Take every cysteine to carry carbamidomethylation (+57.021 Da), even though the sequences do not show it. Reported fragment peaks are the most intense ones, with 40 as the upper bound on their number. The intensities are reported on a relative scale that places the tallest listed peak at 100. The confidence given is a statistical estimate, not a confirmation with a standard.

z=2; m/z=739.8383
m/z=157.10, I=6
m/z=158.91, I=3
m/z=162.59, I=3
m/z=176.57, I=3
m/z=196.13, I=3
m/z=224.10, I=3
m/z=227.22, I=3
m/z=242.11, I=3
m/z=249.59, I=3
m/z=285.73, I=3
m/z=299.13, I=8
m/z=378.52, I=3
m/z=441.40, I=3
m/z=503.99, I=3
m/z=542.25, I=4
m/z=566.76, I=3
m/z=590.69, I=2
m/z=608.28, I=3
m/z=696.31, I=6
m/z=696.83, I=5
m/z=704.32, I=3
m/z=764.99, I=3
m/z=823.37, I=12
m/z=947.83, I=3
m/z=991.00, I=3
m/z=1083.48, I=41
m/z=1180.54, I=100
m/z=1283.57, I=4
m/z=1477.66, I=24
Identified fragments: 157.10 (a2); 224.10 (b3-H2O); 242.11 (b3); 299.13 (b4); 542.25 (y10²⁺); 608.28 (y5); 696.31 (y14²⁺); 823.37 (y8); 1083.48 (y10); 1180.54 (y11)
Hits:
- SPGGPPYGSASTNMR (90%)
Modified residues: none
Formula: C61H95N19O22S
Error: +0.0 ppm
Matched intensity: 70%
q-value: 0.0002
Protein match: Rab-GAP TBC domain-containing protein (tbc-17, Q9U2D8)
Residues: 410-424
Protein's organism: Caenorhabditis elegans
Stretches of unproven order: P2-G3, P6-Y7, G8-A10, S11-R15

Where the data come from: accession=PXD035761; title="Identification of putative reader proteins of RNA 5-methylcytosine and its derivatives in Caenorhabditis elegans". Sample source (organism): Caenorhabditis elegans. Sample conditions: material: whole worm lysate, RNA bait pulldown; time: gravid adult; medium: NGM plates with E. coli HB101. Proteins were subjected to digestion with trypsin. Instrument for these spectra: Q Exactive. These are deconvoluted peaks, so an ion of higher charge, the precursor included, can appear at its 1+ m/z.